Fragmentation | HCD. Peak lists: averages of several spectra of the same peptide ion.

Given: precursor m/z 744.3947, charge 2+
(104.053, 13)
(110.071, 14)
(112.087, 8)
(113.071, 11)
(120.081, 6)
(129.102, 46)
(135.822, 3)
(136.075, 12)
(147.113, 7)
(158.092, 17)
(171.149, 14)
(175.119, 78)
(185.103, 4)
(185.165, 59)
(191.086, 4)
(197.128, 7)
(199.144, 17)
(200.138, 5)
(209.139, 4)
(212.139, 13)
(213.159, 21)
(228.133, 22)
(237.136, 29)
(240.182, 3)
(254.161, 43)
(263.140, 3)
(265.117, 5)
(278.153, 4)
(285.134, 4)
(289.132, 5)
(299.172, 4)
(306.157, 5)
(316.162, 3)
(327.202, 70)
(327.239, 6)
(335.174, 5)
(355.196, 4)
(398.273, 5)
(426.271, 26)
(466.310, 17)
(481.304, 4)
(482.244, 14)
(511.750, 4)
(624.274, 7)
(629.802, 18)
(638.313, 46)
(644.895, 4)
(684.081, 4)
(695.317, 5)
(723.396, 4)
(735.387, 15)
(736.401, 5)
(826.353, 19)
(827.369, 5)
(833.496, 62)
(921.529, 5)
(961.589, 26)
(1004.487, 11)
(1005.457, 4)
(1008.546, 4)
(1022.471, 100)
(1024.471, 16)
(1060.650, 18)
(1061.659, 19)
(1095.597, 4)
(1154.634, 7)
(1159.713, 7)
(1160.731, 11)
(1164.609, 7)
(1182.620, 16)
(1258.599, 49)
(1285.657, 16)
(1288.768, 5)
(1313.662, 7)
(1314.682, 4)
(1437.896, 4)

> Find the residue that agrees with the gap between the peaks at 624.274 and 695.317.
The difference is 71.043, which corresponds to alanine (A), residue mass 71.037.

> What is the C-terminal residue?
R, arginine.

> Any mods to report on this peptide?
No, there is none to report.

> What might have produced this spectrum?
1) VIPRPVMAGSSSMR - near certain

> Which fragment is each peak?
[(175.119, "y1"), (306.157, "y2"), (624.274, "y6"), (695.317, "y7"), (826.353, "y8"), (1022.471, "y10"), (638.313, "y12(2+)"), (213.159, "b2"), (466.310, "b4"), (921.529, "b9"), (1008.546, "b10"), (1095.597, "b11"), (1182.620, "b12"), (1313.662, "b13"), (158.092, "y1-NH3"), (289.132, "y2-NH3"), (1005.457, "y10-NH3"), (1258.599, "y12-NH3"), (629.802, "y12-NH3(2+)"), (1164.609, "b12-H2O"), (185.165, "a2"), (1154.634, "a12"), (1285.657, "a13"), (735.387, "parent-H2O(2+)"), (197.128, "internal-PV"), (254.161, "internal-PR"), (104.053, "imm. M"), (112.087, "imm. R-NH3"), (827.369, "y8 iso1"), (1314.682, "b13 iso1")]